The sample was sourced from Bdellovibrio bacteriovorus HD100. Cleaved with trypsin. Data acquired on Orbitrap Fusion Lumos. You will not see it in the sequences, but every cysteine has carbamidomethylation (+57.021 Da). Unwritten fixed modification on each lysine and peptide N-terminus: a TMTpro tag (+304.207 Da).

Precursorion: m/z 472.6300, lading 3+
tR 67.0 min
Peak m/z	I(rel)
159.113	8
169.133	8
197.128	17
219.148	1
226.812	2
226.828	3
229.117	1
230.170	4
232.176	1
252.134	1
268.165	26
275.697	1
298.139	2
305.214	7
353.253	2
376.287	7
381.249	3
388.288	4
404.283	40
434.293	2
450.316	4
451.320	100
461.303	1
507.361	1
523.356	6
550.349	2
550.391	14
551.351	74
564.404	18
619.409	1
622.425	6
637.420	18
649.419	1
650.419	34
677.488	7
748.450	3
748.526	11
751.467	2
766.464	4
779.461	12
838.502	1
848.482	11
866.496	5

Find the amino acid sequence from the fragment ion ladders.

Precursor m/z 472.6300 at 3+ works out to 1414.868 Da neutral mass.

y series, C-terminal residue first, counted from water plus a proton (19.018):
y1 451.320: +432.302 = K(+304.21)
y2 550.391: +99.071 = V
y3 637.420: +87.029 = S
y4 766.464: +129.044 = E
From the last y ion to the intact peptide (MH+): 649.41 = a gap (residues unknown)

Here is the b series, read from the N-terminus and starting from a proton (1.007):
b1 404.283: +403.276 = V with the terminal +304.21
b2 551.351: +147.068 = F
b3 650.419: +99.068 = V
b4 779.461: +129.042 = E
b5 866.496: +87.035 = S
Mass difference, last b ion to MH+ minus H2O: 531.37 = tentatively K(+304.21) + V, order unknown

Match = VFVESVK, mass (calc.) = 1414.868 Da.

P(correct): 0.99
Matched peaks: 229.117 -> internal VE | 275.697 -> y2++ | 305.214 -> cleaved tag | 376.287 -> a1+ | 404.283 -> b1+ | 434.293 -> y1-NH3+ | 451.320 -> y1+ | 523.356 -> a2+ | 550.391 -> y2+ | 551.351 -> b2+ | 619.409 -> y3-H2O+ | 622.425 -> a3+ | 637.420 -> y3+ | 650.419 -> b3+ | 748.450 -> y4-H2O+ | 751.467 -> a4+ | 766.464 -> y4+ | 779.461 -> b4+ | 838.502 -> a5+ | 848.482 -> b5-H2O+ | 866.496 -> b5+